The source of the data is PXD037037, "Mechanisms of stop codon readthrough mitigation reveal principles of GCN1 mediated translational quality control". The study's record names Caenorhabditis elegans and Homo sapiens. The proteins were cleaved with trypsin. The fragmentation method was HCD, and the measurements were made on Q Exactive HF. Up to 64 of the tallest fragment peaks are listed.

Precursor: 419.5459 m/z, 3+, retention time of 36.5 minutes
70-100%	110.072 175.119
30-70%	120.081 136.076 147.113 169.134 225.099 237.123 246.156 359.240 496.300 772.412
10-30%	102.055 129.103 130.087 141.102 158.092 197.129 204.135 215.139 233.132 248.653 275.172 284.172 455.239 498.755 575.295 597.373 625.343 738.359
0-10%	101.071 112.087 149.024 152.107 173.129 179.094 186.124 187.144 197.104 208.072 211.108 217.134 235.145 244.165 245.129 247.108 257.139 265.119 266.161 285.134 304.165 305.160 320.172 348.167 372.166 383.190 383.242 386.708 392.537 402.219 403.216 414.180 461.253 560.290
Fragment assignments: y1 (175.12), y2 (246.16), y3 (359.24), y4 (496.30), y4 2+ (248.65), y5 (625.34), y6 (772.41), y6 2+ (386.71), y7 2+ (455.24), y8 2+ (498.76), y1-NH3 (158.09), b2-CH4SO (197.13), b6-H2O 2+ (372.17), a2 (233.13), int SH-CO (197.10), int SH (225.10), int HF-CO (257.14), int HF (285.13), int HFE (414.18), imm(E) (102.06), imm(H) (110.07), imm(R-NH3) (112.09), imm(F) (120.08)
Peptide call: M[Oxidation]LSHFEHIAR
Match confidence: very strong, 99%
Other contenders: none
Bonds covered: 8 of 9 | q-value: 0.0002 | Protein: Probable acyl-coenzyme A oxidase acox-1.5 (acox-1.5, P34355) | Location: 482-491 | Taxon: Caenorhabditis elegans | Stretches of unproven order: M1-L2
Likely co-fragmented peptide: TYNWGAK/2 at m/z 420.21, with y1 (147.11), b2 (265.12), y3 (275.17), y4 (461.25), y5 (575.30), y6 (738.36)